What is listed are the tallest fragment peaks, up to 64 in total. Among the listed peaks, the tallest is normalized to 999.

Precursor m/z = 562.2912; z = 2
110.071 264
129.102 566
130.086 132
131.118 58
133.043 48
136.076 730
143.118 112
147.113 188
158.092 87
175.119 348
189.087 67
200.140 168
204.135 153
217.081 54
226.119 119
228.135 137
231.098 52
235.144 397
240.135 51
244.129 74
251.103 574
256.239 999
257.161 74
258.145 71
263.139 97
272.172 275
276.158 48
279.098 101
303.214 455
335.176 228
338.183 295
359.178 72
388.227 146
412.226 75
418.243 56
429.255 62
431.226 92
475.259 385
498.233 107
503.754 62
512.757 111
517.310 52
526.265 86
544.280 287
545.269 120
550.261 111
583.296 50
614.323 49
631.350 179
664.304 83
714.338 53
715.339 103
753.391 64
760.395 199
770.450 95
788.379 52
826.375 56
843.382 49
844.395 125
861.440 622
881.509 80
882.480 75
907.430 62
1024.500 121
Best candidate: VYTENVDKR
Certainty: 99%
Modified residues: none
Chemical formula: C48H78N14O17
Calculated mass: 1122.5669 Da
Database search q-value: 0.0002
From protein: Extended synaptotagmin-2 (ESYT2, A0FGR8)
Protein positions: 254-262
Ions assigned:
175.12,y1
303.21,y2
418.24,y3
517.31,y4
631.35,y5
760.40,y6
861.44,y7
431.23,y7 2+
1024.50,y8
512.76,y8 2+
263.14,b2
158.09,y1-NH3
614.32,y5-NH3
503.75,y8-H2O 2+
235.14,a2
136.08,imm Y

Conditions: The sample was sourced from Homo sapiens. Sample details: strain: HEK293T; material: cells; genotype: control vector; treatment: control (empty vector); extract: anti-Flag immunoprecipitation. Enzymatic digestion was performed using trypsin. Recorded with HCD fragmentation (instrument: Orbitrap Fusion Lumos).